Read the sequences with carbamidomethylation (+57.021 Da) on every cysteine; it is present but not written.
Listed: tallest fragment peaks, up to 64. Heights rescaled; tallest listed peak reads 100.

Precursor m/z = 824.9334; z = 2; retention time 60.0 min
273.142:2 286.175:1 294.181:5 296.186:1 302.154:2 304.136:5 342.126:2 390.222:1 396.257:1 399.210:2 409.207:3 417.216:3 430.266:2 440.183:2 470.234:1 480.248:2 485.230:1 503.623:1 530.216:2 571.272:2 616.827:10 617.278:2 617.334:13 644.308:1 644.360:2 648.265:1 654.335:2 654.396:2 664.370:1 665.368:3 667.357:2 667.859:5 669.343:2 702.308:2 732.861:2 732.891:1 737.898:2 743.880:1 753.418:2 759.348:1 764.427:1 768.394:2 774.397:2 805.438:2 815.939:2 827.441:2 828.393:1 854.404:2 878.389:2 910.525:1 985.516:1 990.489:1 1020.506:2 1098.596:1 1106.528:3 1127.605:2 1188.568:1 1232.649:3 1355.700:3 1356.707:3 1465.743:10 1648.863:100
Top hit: IAMTPEDKVLAADFK
ID confidence: 0.99
Molecular formula: C74H121N17O23S
Theoretical neutral mass: 1647.8542 Da
Matched intensity: 65%
Bonds covered: 9 of 14
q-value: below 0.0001
Source protein: Septal ring factor EnvC, activator of murein hydrolases AmiA and AmiB (SAMN05444388_101879, A0A1M5HIX9)
Protein positions: 270-284
Measured neutral mass: 1647.852 Da
Fragment ions: precursor (1648.86), y11^2 M+1 (617.33), y11^2 (616.83), y2 (294.18), y3 (409.21), y11 (1232.65), b13 M+1 (1356.71), b4 (417.22), b13 (1355.70), y14^2 (768.39), b13-H2O^2 (669.34), y12^2 (667.36), y4 (480.25), precursor-H2O^2 (815.94), b4-H2O (399.21), y13^2 (732.86), y6 (664.37), b9 (985.52), b10 (1098.60)

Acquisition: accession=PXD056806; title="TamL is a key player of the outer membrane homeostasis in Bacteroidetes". The sample is from Flavobacterium johnsoniae. The sample: medium: CYE medium. Protease: trypsin. MS instrument: timsTOF Pro.